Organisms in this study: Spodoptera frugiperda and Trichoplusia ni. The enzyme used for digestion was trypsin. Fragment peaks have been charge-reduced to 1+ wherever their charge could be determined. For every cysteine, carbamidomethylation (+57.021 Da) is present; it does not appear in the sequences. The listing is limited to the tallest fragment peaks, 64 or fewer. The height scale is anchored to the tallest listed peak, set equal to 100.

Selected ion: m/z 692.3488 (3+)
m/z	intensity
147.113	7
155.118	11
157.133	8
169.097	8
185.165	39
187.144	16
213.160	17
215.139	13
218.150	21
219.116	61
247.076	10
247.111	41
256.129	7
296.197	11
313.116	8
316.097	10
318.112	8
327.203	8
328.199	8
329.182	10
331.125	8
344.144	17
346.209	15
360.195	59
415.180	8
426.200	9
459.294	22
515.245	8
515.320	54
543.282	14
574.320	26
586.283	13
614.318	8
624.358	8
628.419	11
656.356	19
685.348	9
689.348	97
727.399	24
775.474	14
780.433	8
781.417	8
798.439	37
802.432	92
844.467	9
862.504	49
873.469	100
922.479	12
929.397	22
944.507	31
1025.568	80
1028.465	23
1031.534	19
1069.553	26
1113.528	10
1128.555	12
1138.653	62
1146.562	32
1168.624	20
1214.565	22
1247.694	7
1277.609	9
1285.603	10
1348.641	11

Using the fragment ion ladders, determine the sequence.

The precursor's neutral mass is 2074.025 Da, given m/z 692.3488 and charge 3+.

y ions in order from the C-terminus, measured from water plus a proton (19.018):
y1 147.113: +128.095 = K
y2 218.150: +71.037 = A
y3 346.209: +128.059 = Q
y4 459.294: +113.085 = L/I
y5 574.320: +115.026 = D
y6 689.348: +115.028 = D
y7 802.432: +113.084 = L/I
y8 873.469: +71.037 = A
y9 944.507: +71.038 = A
y10 1031.534: +87.027 = S
y11 1146.562: +115.028 = D
y12 1277.609: +131.047 = M
y13 1348.641: +71.032 = A
How far from the last y ion to MH+? 726.39 = an open gap

b ions, from the N-terminus, starting at a proton (1.007):
b2 213.160: +212.153 = a gap, perhaps L/I + V
b3 327.203: +114.043 = N
b5 543.282: +216.079 = a gap, perhaps D + T, or E + S
b6 656.356: +113.074 = L/I
b7 727.399: +71.043 = A
b8 798.439: +71.040 = A

So far the sequence reads {212.153}N{216.079}LAAMDSAALDDLQAK, with masses in place of the unread parts. Mass does not tell L from I, so L stands for either.

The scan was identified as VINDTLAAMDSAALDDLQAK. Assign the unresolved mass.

VI accounts for the 212.153 gap (calc. 212.152).
DT accounts for the 216.079 gap (calc. 216.075).
Peptide mass: 2074.025 Da (calculated).

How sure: firm
Ions assigned: y1 147.113; a2 185.165; int. TL-28 187.144; b2 213.160; int. TL 215.139; y2 218.150; int. MD 247.076; int. NDT-18 313.116; int. AMD 318.112; b3 327.203; y3-18 328.199; y3-17 329.182; int. NDT 331.125; int. LDD 344.144; y3 346.209; int. ALDD 415.180; y4 459.294; b5 543.282; y5 574.320; b6 656.356; y6 689.348; b7 727.399; b8-18 780.433; b8-17 781.417; b8 798.439; y7 802.432; y8 873.469; y9 944.507; y10 1031.534; b11-18 1113.528; y11-18 1128.555; y11 1146.562; y12 1277.609; y13 1348.641